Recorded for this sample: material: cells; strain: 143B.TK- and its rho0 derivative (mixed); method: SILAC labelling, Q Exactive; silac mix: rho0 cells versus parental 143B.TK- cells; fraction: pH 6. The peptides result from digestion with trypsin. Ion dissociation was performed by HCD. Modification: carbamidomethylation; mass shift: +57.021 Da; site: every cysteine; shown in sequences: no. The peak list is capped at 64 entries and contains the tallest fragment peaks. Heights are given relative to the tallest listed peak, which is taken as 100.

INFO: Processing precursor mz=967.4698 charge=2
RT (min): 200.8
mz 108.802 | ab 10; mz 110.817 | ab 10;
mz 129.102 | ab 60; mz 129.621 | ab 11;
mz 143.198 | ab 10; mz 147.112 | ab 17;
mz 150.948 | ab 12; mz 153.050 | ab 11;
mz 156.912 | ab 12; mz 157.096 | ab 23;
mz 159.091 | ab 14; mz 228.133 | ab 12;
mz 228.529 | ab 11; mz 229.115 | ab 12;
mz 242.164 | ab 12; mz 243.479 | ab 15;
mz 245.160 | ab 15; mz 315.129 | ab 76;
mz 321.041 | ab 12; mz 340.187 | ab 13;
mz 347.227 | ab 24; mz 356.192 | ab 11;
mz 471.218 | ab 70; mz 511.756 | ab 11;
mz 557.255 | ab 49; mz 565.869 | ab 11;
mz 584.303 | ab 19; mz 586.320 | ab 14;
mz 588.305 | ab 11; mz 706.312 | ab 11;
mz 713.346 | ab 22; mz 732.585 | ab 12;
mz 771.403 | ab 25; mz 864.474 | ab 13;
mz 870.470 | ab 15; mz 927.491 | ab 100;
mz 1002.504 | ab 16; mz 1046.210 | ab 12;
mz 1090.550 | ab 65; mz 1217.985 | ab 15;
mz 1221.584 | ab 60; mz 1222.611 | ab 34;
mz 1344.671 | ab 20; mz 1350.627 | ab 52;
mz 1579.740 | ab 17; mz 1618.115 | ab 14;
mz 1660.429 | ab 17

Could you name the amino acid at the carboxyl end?
Lysine [K].

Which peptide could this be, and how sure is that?
(carb)-IAQDLEMYGVNYFSIK - 99%

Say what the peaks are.
147.11 = y1 +K, 347.23 = y3 +SI, 771.40 = y6 +NYF, 870.47 = y7 +V, 927.49 = y8 +G, 1090.55 = y9 +Y, 1221.58 = y10 +M, 1350.63 = y11 +E, 157.10 = b1 +(carb)-I, 228.13 = b2 +A, 356.19 = b3 +Q, 471.22 = b4 +D, 584.30 = b5 +L, 713.35 = b6 +E, 129.10 = a1, 229.12 = internal-DL, 315.13 = internal-AQD

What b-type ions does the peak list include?
b1, b2, b3, b4, b5 and b6.

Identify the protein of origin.
Moesin (MSN, P26038), residues 194 to 209.

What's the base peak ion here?
Identity of m/z 927.491: y8 - the last 8 residues (GVNYFSIK), charge 1+.

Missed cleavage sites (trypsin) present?
None were missed.